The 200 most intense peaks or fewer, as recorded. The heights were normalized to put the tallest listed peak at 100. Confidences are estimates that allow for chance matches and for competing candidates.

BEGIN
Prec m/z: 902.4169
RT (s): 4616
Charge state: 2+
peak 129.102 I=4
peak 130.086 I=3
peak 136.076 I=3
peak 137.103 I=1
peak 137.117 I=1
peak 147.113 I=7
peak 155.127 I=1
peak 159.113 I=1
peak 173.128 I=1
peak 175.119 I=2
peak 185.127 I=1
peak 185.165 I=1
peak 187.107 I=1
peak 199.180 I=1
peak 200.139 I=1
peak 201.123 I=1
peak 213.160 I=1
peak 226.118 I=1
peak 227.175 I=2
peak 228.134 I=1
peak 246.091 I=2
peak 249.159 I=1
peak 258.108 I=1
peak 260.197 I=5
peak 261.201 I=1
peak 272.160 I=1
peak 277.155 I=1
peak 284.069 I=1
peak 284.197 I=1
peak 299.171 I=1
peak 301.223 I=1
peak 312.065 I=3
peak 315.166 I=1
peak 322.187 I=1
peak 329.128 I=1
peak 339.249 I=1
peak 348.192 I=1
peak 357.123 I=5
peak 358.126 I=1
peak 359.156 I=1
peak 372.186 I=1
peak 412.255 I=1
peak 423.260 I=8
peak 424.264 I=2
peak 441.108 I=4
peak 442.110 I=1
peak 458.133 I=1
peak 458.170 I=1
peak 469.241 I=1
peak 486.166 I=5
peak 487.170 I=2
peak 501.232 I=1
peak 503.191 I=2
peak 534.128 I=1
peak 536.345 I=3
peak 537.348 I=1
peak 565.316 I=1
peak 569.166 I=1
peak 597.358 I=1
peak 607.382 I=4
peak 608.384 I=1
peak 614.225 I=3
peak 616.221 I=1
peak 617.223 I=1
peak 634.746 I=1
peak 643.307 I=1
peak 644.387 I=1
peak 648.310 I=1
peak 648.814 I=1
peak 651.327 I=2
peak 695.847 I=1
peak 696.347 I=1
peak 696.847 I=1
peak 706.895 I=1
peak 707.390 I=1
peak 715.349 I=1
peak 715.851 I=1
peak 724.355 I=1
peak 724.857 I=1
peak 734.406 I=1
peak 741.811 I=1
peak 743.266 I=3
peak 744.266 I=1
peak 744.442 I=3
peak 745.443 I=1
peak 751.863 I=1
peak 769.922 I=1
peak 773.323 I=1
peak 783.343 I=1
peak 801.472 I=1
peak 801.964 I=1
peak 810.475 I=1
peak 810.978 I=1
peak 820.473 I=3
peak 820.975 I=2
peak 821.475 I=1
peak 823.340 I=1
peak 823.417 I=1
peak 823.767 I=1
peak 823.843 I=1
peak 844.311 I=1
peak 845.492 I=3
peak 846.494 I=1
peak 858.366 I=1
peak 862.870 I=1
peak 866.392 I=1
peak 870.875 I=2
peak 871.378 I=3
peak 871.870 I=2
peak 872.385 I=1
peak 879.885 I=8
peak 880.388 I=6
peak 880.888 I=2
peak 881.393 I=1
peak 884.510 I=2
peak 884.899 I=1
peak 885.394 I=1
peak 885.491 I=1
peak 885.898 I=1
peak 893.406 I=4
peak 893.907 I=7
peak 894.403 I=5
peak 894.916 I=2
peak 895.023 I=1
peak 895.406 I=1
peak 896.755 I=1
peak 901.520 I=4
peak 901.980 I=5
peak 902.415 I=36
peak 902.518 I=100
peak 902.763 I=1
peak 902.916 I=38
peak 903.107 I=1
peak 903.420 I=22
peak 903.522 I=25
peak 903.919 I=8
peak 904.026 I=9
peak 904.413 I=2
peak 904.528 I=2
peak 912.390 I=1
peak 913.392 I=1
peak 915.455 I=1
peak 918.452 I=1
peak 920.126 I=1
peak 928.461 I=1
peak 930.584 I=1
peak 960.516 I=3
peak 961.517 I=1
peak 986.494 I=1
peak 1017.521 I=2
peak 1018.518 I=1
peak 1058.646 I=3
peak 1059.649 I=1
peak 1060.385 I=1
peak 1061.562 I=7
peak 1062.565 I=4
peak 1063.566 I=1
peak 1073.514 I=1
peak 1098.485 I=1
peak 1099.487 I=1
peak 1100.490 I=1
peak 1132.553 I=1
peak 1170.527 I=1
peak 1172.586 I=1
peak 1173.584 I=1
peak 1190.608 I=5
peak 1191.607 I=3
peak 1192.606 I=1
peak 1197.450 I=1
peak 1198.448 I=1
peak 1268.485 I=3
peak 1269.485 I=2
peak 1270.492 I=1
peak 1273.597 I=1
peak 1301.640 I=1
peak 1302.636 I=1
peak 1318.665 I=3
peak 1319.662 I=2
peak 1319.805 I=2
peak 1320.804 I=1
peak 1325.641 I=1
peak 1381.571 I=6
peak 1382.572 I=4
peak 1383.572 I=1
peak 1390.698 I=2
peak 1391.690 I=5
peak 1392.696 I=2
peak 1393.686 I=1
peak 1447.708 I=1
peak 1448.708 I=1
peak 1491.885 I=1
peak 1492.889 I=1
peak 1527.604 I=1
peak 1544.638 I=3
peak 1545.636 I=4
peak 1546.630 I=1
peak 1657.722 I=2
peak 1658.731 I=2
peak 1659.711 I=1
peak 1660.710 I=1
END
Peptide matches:
- C[Nethylmaleimide]QEQETDTHALYIK, 0.99
PTMs: N-ethylmaleimide on C1; Chemical formula: C77H118N20O28S; Theoretical neutral mass: 1802.8145 Da; Mass error: +2.6 ppm; Share of listed intensity explained: 49%; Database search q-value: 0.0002; Measured neutral mass: 1802.819 Da; Order not shown by the fragments: C1-Q2
Assigned peaks:
129.102 y1-H2O
130.086 y1-NH3
136.076 imm. Y
147.113 y1
185.127 AL internal
249.159 LY-CO internal
258.108 QE internal
260.197 y2
261.201 y2 13C
277.155 LY internal
322.187 HAL internal
329.128 a2
348.192 ALY internal
357.123 b2
358.126 b2 13C
359.156 QET internal
423.260 y3
424.264 y3 13C
458.170 a3
486.166 b3
487.170 b3 13C
536.345 y4
537.348 y4 13C
607.382 y5
608.384 y5 13C
614.225 b4
634.746 b10++
651.327 y11-NH3++
715.349 y12-H2O++
715.851 y12-NH3++
724.355 y12++
724.857 y12++ 13C
743.266 b5
744.266 b5 13C
744.442 y6
745.443 y6 13C
844.311 b6
845.492 y7
846.494 y7 13C
893.406 parent-H2O++
893.907 parent-NH3++
894.403 parent-NH3++ 13C
902.415 parent++
902.916 parent++ 13C
903.420 parent++ 13C2
903.919 parent++ 13C3
960.516 y8
961.517 y8 13C
1060.385 b8
1061.562 y9
1062.565 y9 13C
1063.566 y9 13C2
1172.586 y10-H2O
1173.584 y10-H2O 13C
1190.608 y10
1191.607 y10 13C
1192.606 y10 13C2
1197.450 b9
1198.448 b9 13C
1268.485 b10
1269.485 b10 13C
1270.492 b10 13C2
1301.640 y11-NH3
1302.636 y11-NH3 13C
1318.665 y11
1319.662 y11 13C
1381.571 b11
1382.572 b11 13C
1383.572 b11 13C2
1447.708 y12
1448.708 y12 13C
1527.604 b12-NH3
1544.638 b12
1545.636 b12 13C
1546.630 b12 13C2
1657.722 b13
1658.731 b13 13C

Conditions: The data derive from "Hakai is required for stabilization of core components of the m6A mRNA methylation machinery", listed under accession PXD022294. Taxon: Drosophila melanogaster. Conditions of this sample: strain: S2R+; material: cells; silac mix: Hakai knockdown (heavy) vs lacZ control knockdown (light), forward. Proteins were digested with trypsin. These are HCD spectra acquired on Q Exactive Plus.